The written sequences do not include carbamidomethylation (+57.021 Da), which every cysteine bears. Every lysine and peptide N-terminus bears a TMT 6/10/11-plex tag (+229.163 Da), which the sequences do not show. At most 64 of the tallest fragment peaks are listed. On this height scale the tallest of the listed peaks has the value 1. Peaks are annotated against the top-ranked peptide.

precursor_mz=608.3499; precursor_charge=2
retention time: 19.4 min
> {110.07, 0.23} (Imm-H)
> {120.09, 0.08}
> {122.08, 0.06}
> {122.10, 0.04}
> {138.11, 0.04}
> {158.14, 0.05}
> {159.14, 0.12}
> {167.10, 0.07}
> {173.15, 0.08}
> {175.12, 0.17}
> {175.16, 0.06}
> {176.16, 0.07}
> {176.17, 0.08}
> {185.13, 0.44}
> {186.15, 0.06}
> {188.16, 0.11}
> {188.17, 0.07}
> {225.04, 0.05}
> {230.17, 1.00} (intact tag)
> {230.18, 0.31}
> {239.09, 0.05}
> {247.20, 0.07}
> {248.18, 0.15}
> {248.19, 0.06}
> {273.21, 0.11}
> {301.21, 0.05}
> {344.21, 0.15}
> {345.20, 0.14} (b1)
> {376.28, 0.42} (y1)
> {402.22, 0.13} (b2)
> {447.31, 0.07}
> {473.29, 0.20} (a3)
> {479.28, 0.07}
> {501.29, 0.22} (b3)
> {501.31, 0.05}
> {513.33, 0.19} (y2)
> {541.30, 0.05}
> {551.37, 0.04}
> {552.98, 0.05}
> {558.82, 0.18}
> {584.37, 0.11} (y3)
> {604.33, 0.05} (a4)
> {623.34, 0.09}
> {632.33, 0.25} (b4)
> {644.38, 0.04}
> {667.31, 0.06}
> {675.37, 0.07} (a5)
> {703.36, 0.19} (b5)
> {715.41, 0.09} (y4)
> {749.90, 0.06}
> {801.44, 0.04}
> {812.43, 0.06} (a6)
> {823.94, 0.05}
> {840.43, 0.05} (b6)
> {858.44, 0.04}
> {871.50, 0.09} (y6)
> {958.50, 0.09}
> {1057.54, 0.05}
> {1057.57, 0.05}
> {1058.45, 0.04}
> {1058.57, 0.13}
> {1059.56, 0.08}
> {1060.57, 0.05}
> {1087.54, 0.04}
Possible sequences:
1) DGVMAHK	very high
Formula: C47[13C]8H92N12[15N]2O14S; Precursor error: +0.4 ppm; Intensity explained: 46%; Measured neutral mass: 1214.685 Da

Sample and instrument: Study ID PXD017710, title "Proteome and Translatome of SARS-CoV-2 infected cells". This sample is of Homo sapiens origin. Digestion enzyme: trypsin. Setup: Q Exactive HF, HCD.